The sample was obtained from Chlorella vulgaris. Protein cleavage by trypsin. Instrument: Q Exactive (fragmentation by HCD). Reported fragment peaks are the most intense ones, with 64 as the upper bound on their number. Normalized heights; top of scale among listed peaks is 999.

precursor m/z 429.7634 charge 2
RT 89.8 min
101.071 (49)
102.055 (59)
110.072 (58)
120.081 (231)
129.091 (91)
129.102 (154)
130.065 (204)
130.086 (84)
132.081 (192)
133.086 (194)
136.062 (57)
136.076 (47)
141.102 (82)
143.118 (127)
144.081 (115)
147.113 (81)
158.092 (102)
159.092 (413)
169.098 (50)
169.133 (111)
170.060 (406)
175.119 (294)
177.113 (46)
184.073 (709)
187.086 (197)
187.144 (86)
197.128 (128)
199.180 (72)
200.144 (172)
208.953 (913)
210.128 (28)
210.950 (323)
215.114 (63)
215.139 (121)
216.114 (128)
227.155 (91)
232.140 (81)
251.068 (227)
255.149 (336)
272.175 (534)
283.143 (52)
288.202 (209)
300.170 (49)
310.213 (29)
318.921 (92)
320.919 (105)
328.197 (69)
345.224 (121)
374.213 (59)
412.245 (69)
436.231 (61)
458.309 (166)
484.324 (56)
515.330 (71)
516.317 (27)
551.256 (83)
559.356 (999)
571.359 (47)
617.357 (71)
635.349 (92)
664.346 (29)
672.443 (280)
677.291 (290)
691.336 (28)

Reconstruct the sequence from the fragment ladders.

The neutral mass calculated from the precursor m/z 429.7634 and charge 2+ is 857.512 Da.

y series | from C-terminus | start H2O + H+ (19.018):
y1 175.119: +156.101 = R
y2 232.140: +57.021 = G
y3 345.224: +113.084 = L/I
y4 458.309: +113.085 = L/I
y5 559.356: +101.047 = T
y6 672.443: +113.087 = L/I
What is left from the last y ion to MH+: 186.08 = W

Assigned peptide WITLIGR, theoretical mass 857.512 Da. The masses do not tell L from I, so that choice is not read from the ladders.

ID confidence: 99%
Fragment matches:
mz,ion
158.092,y1-NH3+
159.092,imm. W
175.119,y1+
215.114,y2-NH3+
232.140,y2+
272.175,a2+
300.170,b2+
328.197,y3-NH3+
345.224,y3+
458.309,y4+
559.356,y5+
672.443,y6+